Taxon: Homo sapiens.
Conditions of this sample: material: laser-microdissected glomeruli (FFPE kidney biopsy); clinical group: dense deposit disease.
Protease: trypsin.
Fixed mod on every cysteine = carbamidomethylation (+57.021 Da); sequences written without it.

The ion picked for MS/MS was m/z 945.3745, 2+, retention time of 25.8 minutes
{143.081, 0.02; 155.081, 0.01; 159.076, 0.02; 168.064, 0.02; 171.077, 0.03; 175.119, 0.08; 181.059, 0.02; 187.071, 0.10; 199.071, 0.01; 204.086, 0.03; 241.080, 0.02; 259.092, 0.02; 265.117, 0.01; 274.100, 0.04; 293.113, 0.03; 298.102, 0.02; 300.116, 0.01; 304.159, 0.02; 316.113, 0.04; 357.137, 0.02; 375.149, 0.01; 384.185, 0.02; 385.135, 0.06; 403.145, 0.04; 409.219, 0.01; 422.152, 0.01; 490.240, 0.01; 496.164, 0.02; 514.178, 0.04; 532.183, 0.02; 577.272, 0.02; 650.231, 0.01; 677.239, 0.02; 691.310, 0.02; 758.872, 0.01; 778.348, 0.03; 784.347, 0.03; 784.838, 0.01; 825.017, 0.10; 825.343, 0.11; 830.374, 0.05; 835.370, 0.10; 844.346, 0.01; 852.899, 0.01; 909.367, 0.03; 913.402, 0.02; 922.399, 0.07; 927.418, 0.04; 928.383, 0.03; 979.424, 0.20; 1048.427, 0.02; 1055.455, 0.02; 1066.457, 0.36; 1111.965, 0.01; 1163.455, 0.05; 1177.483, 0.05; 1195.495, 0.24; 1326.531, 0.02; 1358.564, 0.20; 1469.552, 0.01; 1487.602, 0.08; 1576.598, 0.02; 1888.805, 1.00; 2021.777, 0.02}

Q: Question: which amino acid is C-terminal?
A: It is arginine (R).

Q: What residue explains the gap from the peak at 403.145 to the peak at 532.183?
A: The spacing comes out at 129.038. That corresponds to glutamate (E), residue mass 129.043.

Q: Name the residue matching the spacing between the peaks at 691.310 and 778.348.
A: The match is serine (S): gap 87.038, residue mass 87.032.

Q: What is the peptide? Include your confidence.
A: {"ESGEEYESGSGSNSWER": 0.99}

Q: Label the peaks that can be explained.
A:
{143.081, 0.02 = none; 155.081, 0.01 = none; 159.076, 0.02 = internal-GE-CO; 168.064, 0.02 = none; 171.077, 0.03 = none; 175.119, 0.08 = y(1); 181.059, 0.02 = none; 187.071, 0.10 = internal-GE; 199.071, 0.01 = b(2)-H2O; 204.086, 0.03 = none; 241.080, 0.02 = internal-EE-H2O; 259.092, 0.02 = internal-EE; 265.117, 0.01 = internal-EY-CO; 274.100, 0.04 = b(3); 293.113, 0.03 = internal-EY; 298.102, 0.02 = internal-GEE-H2O; 300.116, 0.01 = none; 304.159, 0.02 = y(2); 316.113, 0.04 = internal-GEE; 357.137, 0.02 = none; 375.149, 0.01 = a(4); 384.185, 0.02 = none; 385.135, 0.06 = b(4)-H2O; 403.145, 0.04 = b(4); 409.219, 0.01 = none; 422.152, 0.01 = internal-EEY; 490.240, 0.01 = y(3); 496.164, 0.02 = none; 514.178, 0.04 = b(5)-H2O; 532.183, 0.02 = b(5); 577.272, 0.02 = y(4); 650.231, 0.01 = none; 677.239, 0.02 = b(6)-H2O; 691.310, 0.02 = y(5); 758.872, 0.01 = none; 778.348, 0.03 = y(6); 784.347, 0.03 = none; 784.838, 0.01 = none; 825.017, 0.10 = none; 825.343, 0.11 = none; 830.374, 0.05 = none; 835.370, 0.10 = y(7); 844.346, 0.01 = none; 852.899, 0.01 = none; 909.367, 0.03 = none; 913.402, 0.02 = none; 922.399, 0.07 = y(8); 927.418, 0.04 = none; 928.383, 0.03 = none; 979.424, 0.20 = y(9); 1048.427, 0.02 = y(10)-H2O; 1055.455, 0.02 = none; 1066.457, 0.36 = y(10); 1111.965, 0.01 = none; 1163.455, 0.05 = none; 1177.483, 0.05 = y(11)-H2O; 1195.495, 0.24 = y(11); 1326.531, 0.02 = none; 1358.564, 0.20 = y(12); 1469.552, 0.01 = none; 1487.602, 0.08 = y(13); 1576.598, 0.02 = none; 1888.805, 1.00 = none; 2021.777, 0.02 = none}

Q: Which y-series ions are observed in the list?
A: y1, y2, y3, y4, y5, y6, y7, y8, y9, y10, y11, y12 and y13.

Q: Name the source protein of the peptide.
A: Filaggrin-2 (FLG2, Q5D862), residues 218 to 234.

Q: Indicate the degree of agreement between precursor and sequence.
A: The calculated m/z comes out at 945.3746, for an error of -0.2 ppm.